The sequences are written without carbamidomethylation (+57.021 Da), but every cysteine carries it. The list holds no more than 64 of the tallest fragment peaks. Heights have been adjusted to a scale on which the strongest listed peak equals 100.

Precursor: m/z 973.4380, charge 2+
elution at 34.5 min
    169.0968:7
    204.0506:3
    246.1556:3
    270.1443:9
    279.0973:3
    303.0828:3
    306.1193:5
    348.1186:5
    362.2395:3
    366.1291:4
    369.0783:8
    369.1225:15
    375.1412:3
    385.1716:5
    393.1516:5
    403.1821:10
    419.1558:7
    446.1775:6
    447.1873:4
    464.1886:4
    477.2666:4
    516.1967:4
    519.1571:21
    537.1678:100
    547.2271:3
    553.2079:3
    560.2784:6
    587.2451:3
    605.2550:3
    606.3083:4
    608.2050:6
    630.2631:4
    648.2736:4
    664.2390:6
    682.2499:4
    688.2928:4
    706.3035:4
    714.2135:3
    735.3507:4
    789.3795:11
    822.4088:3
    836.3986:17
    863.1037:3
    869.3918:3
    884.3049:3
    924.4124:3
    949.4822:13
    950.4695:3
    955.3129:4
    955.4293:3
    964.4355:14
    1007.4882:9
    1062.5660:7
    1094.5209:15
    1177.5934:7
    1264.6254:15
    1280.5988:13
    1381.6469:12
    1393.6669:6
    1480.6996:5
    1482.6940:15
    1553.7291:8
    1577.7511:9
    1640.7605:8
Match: [Gln->pyro-Glu]-QPCPSESDIITEEDKSK [firm, 99%]
Mods: cyclisation to pyroglutamate on the N-terminus
Formula: C80H128N20O34S
Calculated mass: 1944.8623 Da
Mass error: -0.4 ppm
Taxon: Homo sapiens
Measured neutral mass: 1944.861 Da
Order not shown by the fragments: Q1-P2, K15-K17
Peaks accounted for: 362.2395 is y(3)+ | 369.1225 is b(3)+ | 477.2666 is y(4)+ | 516.1967 is int(PSESD) | 553.2079 is b(5)+ | 606.3083 is y(5)+ | 664.2390 is b(6)-H2O+ | 682.2499 is b(6)+ | 735.3507 is y(6)+ | 789.3795 is y(14)++ | 836.3986 is y(7)+ | 869.3918 is y(15)++ | 884.3049 is b(8)+ | 949.4822 is y(8)+ | 964.4355 is p-H2O++ | 1062.5660 is y(9)+ | 1177.5934 is y(10)+ | 1264.6254 is y(11)+ | 1393.6669 is y(12)+ | 1480.6996 is y(13)+ | 1577.7511 is y(14)+

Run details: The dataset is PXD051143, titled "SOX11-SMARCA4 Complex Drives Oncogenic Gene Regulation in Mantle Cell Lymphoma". Species of origin: Homo sapiens. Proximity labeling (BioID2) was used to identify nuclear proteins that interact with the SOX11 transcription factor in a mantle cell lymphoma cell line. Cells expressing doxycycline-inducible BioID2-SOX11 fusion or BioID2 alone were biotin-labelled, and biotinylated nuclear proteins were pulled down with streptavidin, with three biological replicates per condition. Experimental condition: strain: JVM2; material: nuclear protein extract; genotype: BioID2-SOX11 fusion; treatment: doxycycline 0.1 ug/mL and biotin 50 uM; time: 24 h; extract: streptavidin pull-down of biotinylated proteins. Cleavage enzyme: trypsin. Fragment spectra were generated by HCD and measured on Orbitrap Fusion Lumos.